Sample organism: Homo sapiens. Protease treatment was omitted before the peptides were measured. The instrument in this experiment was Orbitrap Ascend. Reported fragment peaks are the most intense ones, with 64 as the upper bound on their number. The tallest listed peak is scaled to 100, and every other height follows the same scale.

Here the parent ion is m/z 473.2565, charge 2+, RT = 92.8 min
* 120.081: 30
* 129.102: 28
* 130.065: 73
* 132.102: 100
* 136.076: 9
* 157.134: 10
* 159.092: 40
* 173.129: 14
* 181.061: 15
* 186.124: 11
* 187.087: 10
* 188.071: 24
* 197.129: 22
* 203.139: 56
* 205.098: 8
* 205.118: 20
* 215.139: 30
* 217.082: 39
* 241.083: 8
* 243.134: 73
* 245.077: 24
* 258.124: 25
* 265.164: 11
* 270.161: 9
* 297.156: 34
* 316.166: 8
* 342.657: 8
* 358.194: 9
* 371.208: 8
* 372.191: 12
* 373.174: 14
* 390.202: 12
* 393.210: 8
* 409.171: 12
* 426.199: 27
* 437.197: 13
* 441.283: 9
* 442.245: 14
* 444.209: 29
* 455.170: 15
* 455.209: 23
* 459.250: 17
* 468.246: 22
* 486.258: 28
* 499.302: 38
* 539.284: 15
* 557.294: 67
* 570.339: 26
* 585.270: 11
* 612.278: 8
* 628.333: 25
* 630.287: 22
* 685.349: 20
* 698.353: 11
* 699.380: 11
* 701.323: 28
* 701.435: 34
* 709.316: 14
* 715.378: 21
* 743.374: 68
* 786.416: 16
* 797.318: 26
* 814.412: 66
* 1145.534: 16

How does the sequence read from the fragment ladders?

The 2+ precursor at m/z 473.2565 corresponds to a neutral mass of 944.498 Da.

y ladder, starting at 19.018 for water plus a proton, read from the C-terminus:
y1 132.102: +113.084 = L/I
y2 203.139: +71.037 = A
y? 701.435: +498.296 = a stretch of undetermined residues
What remains between the final y ion and the whole peptide (MH+)? 244.07 = a mass that would fit D + E, or M(+15.99) + P

Starting from a proton (1.007), the b series reads from the N-terminus:
b2 245.077: +244.070 = a mass that would fit D + E, or M(+15.99) + P
b3 373.174: +128.097 = K
b4 486.258: +113.084 = L/I
b5 557.294: +71.036 = A
b6 743.374: +186.080 = W
b7 814.412: +71.038 = A
Remaining mass between the last b ion and MH+ - H2O: 113.08 = L/I

Sequence with mass gaps: {244.070}KLAWAL. Read L as L or I.

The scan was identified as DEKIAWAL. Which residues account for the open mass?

- DE: calculated 244.070, observed 244.070
Whole peptide: calculated 944.497 Da, measured 944.498.

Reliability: high, 99%
Labelled peaks: 132.102 y1 +L, 203.139 y2 +A, 701.435 y6, 245.077 b2 +DE, 373.174 b3 +K, 486.258 b4 +I, 557.294 b5 +A, 743.374 b6 +W, 372.191 b6++, 814.412 b7 +A, 371.208 y3-H2O, 442.245 y4-H2O, 468.246 b4-H2O, 539.284 b5-H2O, 217.082 a2, 715.378 a6, 786.416 a7, 499.302 int KIAW, 159.092 imm W